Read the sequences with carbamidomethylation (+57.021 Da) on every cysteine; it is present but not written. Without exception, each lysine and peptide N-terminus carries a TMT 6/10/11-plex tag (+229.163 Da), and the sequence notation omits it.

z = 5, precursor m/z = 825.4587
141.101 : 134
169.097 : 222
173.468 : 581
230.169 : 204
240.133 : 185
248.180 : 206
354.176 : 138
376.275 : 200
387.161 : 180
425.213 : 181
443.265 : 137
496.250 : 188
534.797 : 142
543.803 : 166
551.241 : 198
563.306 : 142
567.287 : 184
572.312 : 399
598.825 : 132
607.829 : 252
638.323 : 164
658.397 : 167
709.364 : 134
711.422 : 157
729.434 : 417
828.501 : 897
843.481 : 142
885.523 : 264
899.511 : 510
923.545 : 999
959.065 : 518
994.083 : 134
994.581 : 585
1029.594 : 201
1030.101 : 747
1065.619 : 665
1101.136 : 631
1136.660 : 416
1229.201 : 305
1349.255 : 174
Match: DLLSAVGSGGGAAAAPAAGGAAAAAAAPAEEAKEEKK [good, 90%]
PTMs: only the fixed ones; Formula: C167[13C]16H304N44[15N]4O58; Calculated mass: 4122.2732 Da; Mass error: -3.9 ppm; Intensity explained: 70%; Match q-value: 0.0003; Source protein: Large ribosomal subunit protein P1 (CTHT_0063710, G0SEG9); Residues: 58-94; Protein's organism: Chaetomium thermophilum; Observed mass: 4122.257 Da; Stretches of unproven order: D1-S4, S8-A15, P16-A17, G19-A21, P28-K36
Fragment annotation: internal AP-CO = 141.101 | internal AP = 169.097 | tag ion = 230.169 | internal AAP = 240.133 | internal PAAGG = 354.176 | y1 = 376.275 | internal PAAGGA = 425.213 | b4 = 658.397 | b5-H2O = 711.422 | b5 = 729.434 | b6 = 828.501 | y20+++ = 843.481 | b7 = 885.523 | y22+++ = 899.511 | y10++ = 923.545 | y11++ = 959.065 | y12++ = 994.581 | y13++ = 1030.101 | y14++ = 1065.619 | y15++ = 1101.136 | y16++ = 1136.660 | y19++ = 1229.201

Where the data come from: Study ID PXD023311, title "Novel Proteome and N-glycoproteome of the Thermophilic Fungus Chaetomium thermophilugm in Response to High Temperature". The origin of the sample is Thermochaetoides thermophila. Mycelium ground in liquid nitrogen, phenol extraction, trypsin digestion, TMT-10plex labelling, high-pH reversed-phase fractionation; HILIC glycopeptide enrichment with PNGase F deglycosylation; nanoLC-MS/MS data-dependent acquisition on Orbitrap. Recorded for this sample: strain: CGMCC 3.17990; material: mycelium; medium: CCM medium; time: 3 days growth; temperature: 30, 50 and 55 °C mixed in one TMT set; fraction: 1. Proteolysis: trypsin. The spectra come from Q Exactive Plus, and fragmentation was by HCD.